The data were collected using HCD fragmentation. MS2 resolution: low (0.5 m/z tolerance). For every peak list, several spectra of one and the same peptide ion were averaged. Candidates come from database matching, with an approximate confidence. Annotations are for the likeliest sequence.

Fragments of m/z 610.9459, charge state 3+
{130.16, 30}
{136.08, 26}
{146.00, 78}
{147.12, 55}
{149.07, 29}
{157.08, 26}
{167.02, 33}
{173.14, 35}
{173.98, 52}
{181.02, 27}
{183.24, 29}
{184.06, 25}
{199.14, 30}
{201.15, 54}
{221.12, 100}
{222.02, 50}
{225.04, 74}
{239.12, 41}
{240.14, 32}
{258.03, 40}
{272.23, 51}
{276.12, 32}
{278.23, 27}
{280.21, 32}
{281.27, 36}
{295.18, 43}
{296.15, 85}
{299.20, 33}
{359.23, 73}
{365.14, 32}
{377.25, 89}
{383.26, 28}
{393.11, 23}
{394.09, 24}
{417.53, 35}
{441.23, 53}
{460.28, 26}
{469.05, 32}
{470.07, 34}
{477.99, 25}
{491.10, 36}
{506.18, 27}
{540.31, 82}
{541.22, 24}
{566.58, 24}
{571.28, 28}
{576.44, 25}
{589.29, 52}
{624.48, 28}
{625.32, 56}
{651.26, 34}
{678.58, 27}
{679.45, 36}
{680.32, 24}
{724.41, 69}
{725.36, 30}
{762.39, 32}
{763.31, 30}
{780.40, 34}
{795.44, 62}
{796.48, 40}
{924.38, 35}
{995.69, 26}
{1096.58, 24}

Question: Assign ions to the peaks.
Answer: 147.12 y1 +K; 276.12 y2 +E; 377.25 y3 +T; 540.31 y4 +Y; 724.41 y6 +IA; 795.44 y7 +A; 924.38 y8 +E; 1096.58 y10 +TA; 136.08 imm. Y; 541.22 y4+i; 725.36 y6+i; 796.48 y7+i

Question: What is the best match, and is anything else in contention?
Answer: MES(+79.97)PPLTAEAIAYTEK
Conf.: 95%

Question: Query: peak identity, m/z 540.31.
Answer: The signal at m/z 540.31 corresponds to y4, namely the last 4 residues (YTEK), charge 1+.